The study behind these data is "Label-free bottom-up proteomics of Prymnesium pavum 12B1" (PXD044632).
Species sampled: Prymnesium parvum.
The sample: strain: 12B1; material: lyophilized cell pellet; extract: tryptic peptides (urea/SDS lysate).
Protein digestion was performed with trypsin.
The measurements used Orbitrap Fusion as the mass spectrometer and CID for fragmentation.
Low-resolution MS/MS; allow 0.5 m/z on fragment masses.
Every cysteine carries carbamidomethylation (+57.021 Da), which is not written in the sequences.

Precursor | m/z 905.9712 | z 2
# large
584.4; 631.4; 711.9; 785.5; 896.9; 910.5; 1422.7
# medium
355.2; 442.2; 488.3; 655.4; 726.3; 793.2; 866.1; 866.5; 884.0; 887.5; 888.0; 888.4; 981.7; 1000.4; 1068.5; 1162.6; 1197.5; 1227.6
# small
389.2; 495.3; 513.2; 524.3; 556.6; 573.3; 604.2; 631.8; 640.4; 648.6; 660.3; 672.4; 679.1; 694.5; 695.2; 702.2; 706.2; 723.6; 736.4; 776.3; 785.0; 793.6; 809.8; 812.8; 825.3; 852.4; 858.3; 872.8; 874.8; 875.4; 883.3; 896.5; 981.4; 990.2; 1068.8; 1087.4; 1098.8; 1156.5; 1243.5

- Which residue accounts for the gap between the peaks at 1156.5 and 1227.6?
  The residue matching the gap of 71.1 is alanine (A), residue mass 71.0.

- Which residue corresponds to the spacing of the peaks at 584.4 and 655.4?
  The residue mass of alanine (A) is 71.0, which matches the gap of 71.0.

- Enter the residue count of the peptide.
  18 residues in total.

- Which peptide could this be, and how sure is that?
  QLFPQESAPSAAPAAGLR, probability 0.99

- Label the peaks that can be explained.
  910.5 is y10, 896.9 is precursor-H2O++, 711.9 is y15++, 1422.7 is y15, 584.4 is y6, 785.5 is y16++, 655.4 is y7, 1068.5 is b10-NH3 or y12, 1197.5 is y13, 1227.6 is b12, 726.3 is b6-NH3, 981.4 is y11 or b9-NH3, 883.3 is b8-H2O, 389.2 is b3, 1156.5 is b11

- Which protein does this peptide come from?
  Myosin motor domain-containing protein (AB1Y20_016479, A0AB34ID44), residues 595 to 612.

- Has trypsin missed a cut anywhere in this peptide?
  No site was missed.

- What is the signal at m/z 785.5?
  The peak at m/z 785.5 comes from y16++, that is, the last 16 residues (FPQESAPSAAPAAGLR), charge 2+.